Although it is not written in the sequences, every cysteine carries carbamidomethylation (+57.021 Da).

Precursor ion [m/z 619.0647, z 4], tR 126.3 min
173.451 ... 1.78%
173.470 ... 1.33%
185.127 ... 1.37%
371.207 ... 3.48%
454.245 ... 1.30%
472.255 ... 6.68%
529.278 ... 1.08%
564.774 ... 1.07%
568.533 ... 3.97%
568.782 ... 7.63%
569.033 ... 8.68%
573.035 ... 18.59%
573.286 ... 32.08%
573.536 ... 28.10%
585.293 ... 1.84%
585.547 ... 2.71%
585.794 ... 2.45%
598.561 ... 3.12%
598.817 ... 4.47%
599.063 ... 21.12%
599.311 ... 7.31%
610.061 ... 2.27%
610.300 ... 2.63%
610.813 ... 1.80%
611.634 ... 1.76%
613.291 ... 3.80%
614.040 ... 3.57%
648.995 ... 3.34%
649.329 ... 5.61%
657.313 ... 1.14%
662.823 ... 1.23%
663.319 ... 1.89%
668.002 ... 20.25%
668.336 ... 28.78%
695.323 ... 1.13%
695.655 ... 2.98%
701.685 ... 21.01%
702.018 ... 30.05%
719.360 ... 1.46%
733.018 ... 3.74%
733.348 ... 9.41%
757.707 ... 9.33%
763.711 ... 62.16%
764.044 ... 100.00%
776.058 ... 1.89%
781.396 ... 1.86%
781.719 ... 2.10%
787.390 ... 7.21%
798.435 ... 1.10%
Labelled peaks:
y5: 719.360
y10²⁺: 613.291
y11²⁺: 662.823
y16³⁺: 648.995
y17³⁺: 668.002
y18³⁺: 701.685
y19³⁺: 763.711
y19⁴⁺: 573.035
y20³⁺: 787.390
b2: 185.127
b3: 371.207
b4: 472.255
b5: 529.278
b4-H2O: 454.245
y19⁴⁺ isotope: 573.286
y19⁴⁺ 2nd isotope: 573.536
y16³⁺ isotope: 649.329
y11²⁺ isotope: 663.319
y17³⁺ isotope: 668.336
y18³⁺ isotope: 702.018
y19³⁺ isotope: 764.044
Match: LAWTGIQEHLVSTGFNQMRER 90%
Elemental formula: C108H169N33O32S; Theoretical neutral mass: 2472.2332 Da; Precursor mass error: -1.4 ppm; Intensity explained: 77%; Bonds covered: 8 of 20; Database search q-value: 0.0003; Protein: Coronin-7 (Coro7, Q9D2V7); Species: Mus musculus; Residues whose order the peaks leave open: I6-L10, S12-N16, Q17-R21

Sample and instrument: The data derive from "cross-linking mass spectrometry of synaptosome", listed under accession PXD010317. The biological source of the sample is Mus musculus. Experimental condition: run type: fraction series; strain: C57BL/6; material: hippocampus; extract: synaptosome fraction; treatment: DSSO cross-linking; fraction: SCX fraction 19. The peptides come from proteins digested with trypsin. The measurements used LTQ Orbitrap Elite as the mass spectrometer and CID for fragmentation.